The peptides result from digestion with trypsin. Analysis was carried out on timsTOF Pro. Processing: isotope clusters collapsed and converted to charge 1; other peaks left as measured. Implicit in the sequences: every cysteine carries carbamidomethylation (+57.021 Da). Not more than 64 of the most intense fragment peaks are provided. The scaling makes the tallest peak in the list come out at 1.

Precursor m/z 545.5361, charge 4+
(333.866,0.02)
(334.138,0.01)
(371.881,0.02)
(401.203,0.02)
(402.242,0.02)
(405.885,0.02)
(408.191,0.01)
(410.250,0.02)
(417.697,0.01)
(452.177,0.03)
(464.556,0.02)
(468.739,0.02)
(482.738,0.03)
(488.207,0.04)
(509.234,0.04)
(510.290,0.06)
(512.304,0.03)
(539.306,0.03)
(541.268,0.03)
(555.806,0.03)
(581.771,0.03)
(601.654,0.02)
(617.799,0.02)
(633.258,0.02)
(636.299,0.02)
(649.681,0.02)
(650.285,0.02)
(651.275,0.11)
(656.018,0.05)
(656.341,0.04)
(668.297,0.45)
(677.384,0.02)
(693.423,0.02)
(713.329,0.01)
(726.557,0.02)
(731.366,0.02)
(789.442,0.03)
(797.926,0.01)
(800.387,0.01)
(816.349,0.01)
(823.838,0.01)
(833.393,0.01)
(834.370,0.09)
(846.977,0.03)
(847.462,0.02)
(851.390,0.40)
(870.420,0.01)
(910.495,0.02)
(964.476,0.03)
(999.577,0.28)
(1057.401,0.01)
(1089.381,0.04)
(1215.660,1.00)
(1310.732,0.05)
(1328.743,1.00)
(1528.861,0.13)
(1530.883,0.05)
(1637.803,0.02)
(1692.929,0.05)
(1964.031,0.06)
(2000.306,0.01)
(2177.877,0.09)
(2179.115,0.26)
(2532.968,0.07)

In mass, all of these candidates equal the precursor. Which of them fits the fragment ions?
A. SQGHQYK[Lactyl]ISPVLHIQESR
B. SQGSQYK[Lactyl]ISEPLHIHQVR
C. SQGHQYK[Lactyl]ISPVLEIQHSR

B. In terms of matched b and y ions, the counts are 1 for A, 17 for B and 1 for C.

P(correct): 90%
Fragment assignments: 1328.743 y11, 1215.660 y10, 851.390 b7, 999.577 y8, 2179.115 p, 1528.861 y12, 651.275 b6, 834.370 b7-NH3, 510.290 y12³⁺, 1964.031 y16, 1310.732 y11-H2O, 488.207 b5, 555.806 y9-H2O²⁺, 482.738 b8²⁺, 581.771 b10-H2O²⁺, 539.306 y4, 789.442 y6, 964.476 b8, 633.258 b6-H2O, 402.242 y3, 910.495 y14²⁺, 333.866 y8³⁺, 405.885 y10³⁺